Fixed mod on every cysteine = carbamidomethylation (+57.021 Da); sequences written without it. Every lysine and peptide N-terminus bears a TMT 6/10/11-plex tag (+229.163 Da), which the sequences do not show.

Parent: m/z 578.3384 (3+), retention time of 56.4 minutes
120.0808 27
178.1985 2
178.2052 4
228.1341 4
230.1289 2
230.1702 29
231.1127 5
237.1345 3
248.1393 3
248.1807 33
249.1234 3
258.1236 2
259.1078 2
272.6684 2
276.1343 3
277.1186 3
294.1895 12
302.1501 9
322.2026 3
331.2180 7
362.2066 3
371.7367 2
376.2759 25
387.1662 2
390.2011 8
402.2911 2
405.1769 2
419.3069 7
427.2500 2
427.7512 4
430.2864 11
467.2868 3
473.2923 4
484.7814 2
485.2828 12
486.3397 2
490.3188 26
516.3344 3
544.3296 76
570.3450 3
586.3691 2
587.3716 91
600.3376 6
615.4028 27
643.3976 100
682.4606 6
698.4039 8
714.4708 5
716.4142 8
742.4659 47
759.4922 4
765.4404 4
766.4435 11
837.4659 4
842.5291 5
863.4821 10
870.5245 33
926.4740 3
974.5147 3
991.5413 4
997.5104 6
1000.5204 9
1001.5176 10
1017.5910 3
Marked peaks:
y1 376.2759
y2 490.3188
y3 587.3716
y3^2 294.1895
y4 716.4142
y5 863.4821
y6 991.5413
b1 331.2180
b2 430.2864
b3 544.3296
b4 643.3976
b5 742.4659
b6 870.5245
b7 1017.5910
y2-NH3 473.2923
y3-NH3 570.3450
y4-H2O 698.4039
y6-NH3 974.5147
a2 402.2911
a3 516.3344
a4 615.4028
a5 714.4708
a6 842.5291
internal-VQ 228.1341
internal-QF-CO 248.1393
internal-FE-CO 249.1234
internal-FE-H2O 259.1078
internal-QF 276.1343
internal-FE 277.1186
internal-QFE-H2O 387.1662
internal-QFE 405.1769
immonium F 120.0808
tag ion 230.1702
Ranked matches:
1. TVNVVQFEPNK - very high, 99%
Mods: only the fixed ones; Theoretical neutral mass: 1731.9925 Da; Matched intensity: 77%; Bond coverage: 10 of 10; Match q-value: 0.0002; Protein match: Glycine--tRNA ligase (Gars1, Q9CZD3); Position in protein: 481-491; Taxon: Mus musculus; Stretches of unproven order: none

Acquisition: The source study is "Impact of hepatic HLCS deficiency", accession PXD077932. Biological source: Mus musculus. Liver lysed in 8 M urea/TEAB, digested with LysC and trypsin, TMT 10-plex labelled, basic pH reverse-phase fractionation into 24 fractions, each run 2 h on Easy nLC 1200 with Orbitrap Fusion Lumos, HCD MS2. Sample details: run type: fraction series; material: liver; genotype: Hlcs floxed; time: 24 h fasted; tmt mix: eGFP-injected control and iCre-injected Hlcs liver knockout; fraction: 7. Protein digestion was performed with trypsin. The mass spectrometer used was Orbitrap Fusion Lumos, with HCD as the fragmentation method.